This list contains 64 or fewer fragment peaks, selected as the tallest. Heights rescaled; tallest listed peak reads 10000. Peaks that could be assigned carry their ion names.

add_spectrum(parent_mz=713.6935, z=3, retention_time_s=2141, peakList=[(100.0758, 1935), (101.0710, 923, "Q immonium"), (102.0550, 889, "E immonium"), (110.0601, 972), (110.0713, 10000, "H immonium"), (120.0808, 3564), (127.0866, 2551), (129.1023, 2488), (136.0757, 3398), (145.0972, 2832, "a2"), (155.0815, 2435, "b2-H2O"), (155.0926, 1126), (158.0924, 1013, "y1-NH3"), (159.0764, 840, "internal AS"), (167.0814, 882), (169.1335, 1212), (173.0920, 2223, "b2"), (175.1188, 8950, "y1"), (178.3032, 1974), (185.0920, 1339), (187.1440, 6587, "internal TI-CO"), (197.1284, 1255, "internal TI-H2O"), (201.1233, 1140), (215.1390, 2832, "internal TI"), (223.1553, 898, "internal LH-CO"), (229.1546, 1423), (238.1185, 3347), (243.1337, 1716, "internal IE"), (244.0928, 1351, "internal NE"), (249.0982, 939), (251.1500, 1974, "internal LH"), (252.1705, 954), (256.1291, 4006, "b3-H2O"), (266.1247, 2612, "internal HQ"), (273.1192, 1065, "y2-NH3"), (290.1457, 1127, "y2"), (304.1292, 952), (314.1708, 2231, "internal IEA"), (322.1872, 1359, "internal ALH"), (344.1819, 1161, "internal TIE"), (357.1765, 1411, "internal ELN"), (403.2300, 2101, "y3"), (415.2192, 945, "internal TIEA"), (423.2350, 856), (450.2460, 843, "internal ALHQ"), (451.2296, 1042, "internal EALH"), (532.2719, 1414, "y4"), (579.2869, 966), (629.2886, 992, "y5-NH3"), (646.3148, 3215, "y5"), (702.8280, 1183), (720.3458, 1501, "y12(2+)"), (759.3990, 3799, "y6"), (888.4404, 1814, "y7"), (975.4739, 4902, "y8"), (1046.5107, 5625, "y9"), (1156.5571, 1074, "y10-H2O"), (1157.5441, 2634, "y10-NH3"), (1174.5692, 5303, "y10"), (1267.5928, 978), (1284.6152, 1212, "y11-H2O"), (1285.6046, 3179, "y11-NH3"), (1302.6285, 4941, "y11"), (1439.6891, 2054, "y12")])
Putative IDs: {"ATTIEALHQQASELNEIDR": 0.99}
Elemental formula: C89H147N27O34; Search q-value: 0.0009; From protein: Spectrin beta chain (O3P69_005118, A0AAW0UD94); Protein positions: 794-812; Cleavage: one end was not made by the enzyme; Order taken from the database: A1-T2, T3-L7

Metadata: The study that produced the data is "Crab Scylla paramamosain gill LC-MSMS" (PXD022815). The sample comes from Scylla paramamosain. Label-free proteomics of mud crab gills to study responses to low (5 ppt) and high (33 ppt) salinity compared with 25 ppt control, after 6 hours and 10 days of exposure. Three individuals per group were sampled. Proteolysis was carried out with trypsin. How were the spectra acquired? On Orbitrap Fusion Lumos, using HCD.